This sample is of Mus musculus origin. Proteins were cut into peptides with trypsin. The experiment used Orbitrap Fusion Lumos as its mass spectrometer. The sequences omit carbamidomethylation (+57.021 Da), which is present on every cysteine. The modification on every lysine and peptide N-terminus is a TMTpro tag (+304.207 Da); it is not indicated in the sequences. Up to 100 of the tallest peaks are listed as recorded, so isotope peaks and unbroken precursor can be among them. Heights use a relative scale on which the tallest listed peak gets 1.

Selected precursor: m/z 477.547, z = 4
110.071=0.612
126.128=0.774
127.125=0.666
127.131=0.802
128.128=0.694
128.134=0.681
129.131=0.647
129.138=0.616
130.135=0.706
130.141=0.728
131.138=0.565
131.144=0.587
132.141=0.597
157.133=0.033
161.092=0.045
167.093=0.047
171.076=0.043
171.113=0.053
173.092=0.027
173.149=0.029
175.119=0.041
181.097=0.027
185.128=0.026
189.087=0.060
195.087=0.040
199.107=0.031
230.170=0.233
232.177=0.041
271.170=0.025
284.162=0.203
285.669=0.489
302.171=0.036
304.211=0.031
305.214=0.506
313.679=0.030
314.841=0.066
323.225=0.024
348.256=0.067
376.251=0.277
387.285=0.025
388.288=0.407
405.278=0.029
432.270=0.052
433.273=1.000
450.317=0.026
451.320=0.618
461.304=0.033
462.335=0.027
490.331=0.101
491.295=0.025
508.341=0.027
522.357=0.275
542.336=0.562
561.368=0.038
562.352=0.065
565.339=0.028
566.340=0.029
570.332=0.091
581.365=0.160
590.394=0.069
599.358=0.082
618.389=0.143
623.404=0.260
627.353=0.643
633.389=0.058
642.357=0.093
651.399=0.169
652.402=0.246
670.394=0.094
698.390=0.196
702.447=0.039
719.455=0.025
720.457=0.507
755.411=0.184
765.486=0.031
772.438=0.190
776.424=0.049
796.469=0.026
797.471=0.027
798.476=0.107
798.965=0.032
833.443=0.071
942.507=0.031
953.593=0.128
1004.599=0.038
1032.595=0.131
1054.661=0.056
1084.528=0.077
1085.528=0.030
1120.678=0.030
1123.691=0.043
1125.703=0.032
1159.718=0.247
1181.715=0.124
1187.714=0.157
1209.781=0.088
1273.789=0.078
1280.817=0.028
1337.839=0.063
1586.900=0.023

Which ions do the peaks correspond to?
110.071 imm H, 126.128 tag reporter, 127.125 tag reporter, 127.131 tag reporter, 128.128 tag reporter, 128.134 tag reporter, 129.131 tag reporter, 129.138 tag reporter, 130.135 tag reporter, 130.141 tag reporter, 131.138 tag reporter, 131.144 tag reporter, 132.141 tag reporter, 167.093 GH-CO internal, 171.113 PT-CO internal, 173.092 TA internal, 181.097 PT-H2O internal, 195.087 GH internal, 199.107 PT internal, 285.669 b3++, 305.214 cleaved tag, 348.256 a1, 376.251 b1, 405.278 a2, 433.273 b2, 451.320 y1, 462.335 GK-CO internal, 490.331 GK internal, 522.357 y2, 542.336 a3, 561.368 AGK internal, 570.332 b3, 599.358 a4, 618.389 GAGK internal, 623.404 y3, 627.353 b4, 670.394 a5, 698.390 b5, 702.447 y4-H2O, 720.457 y4, 755.411 b6, 1159.718 a7, 1187.714 b7, 1209.781 y6, 1280.817 y7, 1337.839 y8

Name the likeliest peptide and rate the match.
AGHGAGKPTAK (secure)

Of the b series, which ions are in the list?
b1, b2, b3, b4, b5, b6 and b7.